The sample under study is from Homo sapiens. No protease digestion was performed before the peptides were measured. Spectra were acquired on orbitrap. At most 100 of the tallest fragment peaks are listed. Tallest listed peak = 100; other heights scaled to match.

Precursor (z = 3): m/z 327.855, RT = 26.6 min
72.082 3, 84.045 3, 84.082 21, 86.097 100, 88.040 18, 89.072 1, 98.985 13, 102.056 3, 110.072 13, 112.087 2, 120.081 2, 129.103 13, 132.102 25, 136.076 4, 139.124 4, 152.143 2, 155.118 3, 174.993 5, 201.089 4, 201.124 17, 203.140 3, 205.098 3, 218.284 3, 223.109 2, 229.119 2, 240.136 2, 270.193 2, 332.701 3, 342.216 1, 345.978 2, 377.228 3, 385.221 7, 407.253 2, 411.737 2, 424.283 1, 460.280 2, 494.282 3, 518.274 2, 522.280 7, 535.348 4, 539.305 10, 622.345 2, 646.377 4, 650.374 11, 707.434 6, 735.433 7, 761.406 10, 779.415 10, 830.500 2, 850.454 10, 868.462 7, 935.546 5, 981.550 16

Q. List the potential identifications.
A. DLRHKEAL (confident)

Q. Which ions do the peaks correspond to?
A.
132.102: y(1) +L
203.140: y(2) +A
460.280: y(4) +KE
377.228: y(6)^2 +RH
229.119: b(2) +DL
385.221: b(3) +R
522.280: b(4) +H
650.374: b(5) +K
779.415: b(6) +E
850.454: b(7) +A
735.433: y(6)-H2O
761.406: b(6)-H2O
88.040: a(1)
201.124: a(2)
494.282: a(4)
981.550: parent
201.089: int. EA
270.193: int. LR
407.253: int. LRH
535.348: int. LRHK
84.045: immonium E-H2O
84.082: immonium K-NH3
86.097: immonium L/I
102.056: immonium E
110.072: immonium H
112.087: immonium R-NH3

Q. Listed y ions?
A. y1, y2, y4 and y6.